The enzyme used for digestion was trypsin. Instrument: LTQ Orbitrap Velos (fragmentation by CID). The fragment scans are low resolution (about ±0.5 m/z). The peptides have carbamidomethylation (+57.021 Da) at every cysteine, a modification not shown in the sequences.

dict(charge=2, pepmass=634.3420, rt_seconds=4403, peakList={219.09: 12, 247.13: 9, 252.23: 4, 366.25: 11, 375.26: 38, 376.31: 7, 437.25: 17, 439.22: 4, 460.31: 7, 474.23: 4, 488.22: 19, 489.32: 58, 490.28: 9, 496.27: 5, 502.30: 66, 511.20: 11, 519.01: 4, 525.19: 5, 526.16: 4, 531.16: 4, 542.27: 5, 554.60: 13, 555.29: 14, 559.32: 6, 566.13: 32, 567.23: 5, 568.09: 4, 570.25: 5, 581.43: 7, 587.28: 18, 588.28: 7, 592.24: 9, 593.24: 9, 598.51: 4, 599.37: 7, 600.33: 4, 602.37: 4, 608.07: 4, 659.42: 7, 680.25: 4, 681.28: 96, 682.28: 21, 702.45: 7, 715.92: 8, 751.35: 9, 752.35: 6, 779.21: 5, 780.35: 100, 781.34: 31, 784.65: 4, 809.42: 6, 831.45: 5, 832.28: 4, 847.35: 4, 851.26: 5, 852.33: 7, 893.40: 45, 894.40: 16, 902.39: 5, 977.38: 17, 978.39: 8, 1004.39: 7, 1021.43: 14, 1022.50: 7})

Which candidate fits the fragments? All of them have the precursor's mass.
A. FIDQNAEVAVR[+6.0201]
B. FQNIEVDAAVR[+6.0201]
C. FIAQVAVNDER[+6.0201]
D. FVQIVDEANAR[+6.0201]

Candidate D. How many b and y ions does each candidate match? 1 for A, 0 for B, 2 for C and 16 for D.

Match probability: 99%
Peak annotations: 780.35 y7+ | 681.28 y6+ | 502.30 y9-H2O++ | 893.40 y8+ | 375.26 b3+ | 566.13 y5+ | 781.34 y7+ iso1 | 682.28 y6+ iso1 | 488.22 b4+ | 587.28 b5+ | 437.25 y4+ | 894.40 y8+ iso1 | 1021.43 y9+ | 219.09 a2+ | 366.25 y3+ | 511.20 y9++ | 247.13 b2+ | 702.45 b6+ | 588.28 b5+ iso1 | 1022.50 y9+ iso1 | 460.31 a4+ | 376.31 b3+ iso1 | 1004.39 y9-NH3+ | 559.32 a5+ | 570.25 b5-NH3+ | 831.45 b7+ | 567.23 y5+ iso1 | 902.39 b8+ | 252.23 y2+